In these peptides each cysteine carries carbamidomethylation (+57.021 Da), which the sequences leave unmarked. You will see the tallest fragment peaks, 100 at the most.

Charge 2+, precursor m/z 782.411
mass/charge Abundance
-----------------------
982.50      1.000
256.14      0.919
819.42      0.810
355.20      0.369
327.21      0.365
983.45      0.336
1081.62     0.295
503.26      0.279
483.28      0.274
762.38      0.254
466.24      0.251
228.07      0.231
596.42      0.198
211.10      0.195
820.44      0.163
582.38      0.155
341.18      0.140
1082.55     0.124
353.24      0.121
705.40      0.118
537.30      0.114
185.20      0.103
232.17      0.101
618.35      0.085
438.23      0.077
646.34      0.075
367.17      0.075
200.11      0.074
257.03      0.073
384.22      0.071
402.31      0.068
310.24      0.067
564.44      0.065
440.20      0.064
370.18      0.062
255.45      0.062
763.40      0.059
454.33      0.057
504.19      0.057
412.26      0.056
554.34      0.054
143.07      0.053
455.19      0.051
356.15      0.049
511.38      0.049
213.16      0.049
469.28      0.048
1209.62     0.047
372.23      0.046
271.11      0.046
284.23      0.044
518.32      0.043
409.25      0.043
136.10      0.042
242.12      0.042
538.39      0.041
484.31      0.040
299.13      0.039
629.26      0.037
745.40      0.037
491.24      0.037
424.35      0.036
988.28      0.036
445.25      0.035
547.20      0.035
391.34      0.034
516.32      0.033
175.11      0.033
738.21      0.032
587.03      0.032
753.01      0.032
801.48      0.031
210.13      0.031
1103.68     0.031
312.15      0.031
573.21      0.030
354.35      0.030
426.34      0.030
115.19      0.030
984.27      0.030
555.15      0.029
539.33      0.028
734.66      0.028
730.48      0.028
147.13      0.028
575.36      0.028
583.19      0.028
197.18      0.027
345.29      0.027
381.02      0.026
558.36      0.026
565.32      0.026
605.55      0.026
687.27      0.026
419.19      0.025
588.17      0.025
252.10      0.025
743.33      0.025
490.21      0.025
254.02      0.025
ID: AALVQVYGGSDTGLGR, 99%
Modified residues: none | Calculated monoisotopic mass: 1562.8053 Da | Matched intensity: 70% | Bonds covered: 14 of 15 | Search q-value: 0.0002 | Stretches of unproven order: none
Fragment matches:
115.19  a2
136.10  imm Y
143.07  b2
175.11  y1
228.07  a3
232.17  y2
256.14  b3
327.21  y3-H2O
345.29  y3
355.20  b4
356.15  b4 13C
384.22  y4-H2O
402.31  y4
466.24  b5-NH3
483.28  b5
484.31  b5 13C
503.26  y5
504.19  y5 13C
554.34  a6
564.44  b6-H2O
582.38  b6
583.19  b6 13C
596.42  y12-H2O++
618.35  y6
705.40  y7
762.38  y8
763.40  y8 13C
801.48  y9-H2O
819.42  y9
820.44  y9 13C
982.50  y10
983.45  y10 13C
1081.62  y11
1082.55  y11 13C
1209.62  y12

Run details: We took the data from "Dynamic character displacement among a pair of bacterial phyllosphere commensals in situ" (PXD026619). The study covers Rhizobium sp. Leaf68 and Sphingomonas sp. Leaf257. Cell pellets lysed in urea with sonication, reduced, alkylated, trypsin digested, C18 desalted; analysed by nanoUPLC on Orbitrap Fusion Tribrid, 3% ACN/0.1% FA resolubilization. Enzymatic digestion was performed using trypsin. The fragmentation method was HCD, and the measurements were made on Orbitrap Fusion. Expect fragment mass errors of up to 0.5 m/z.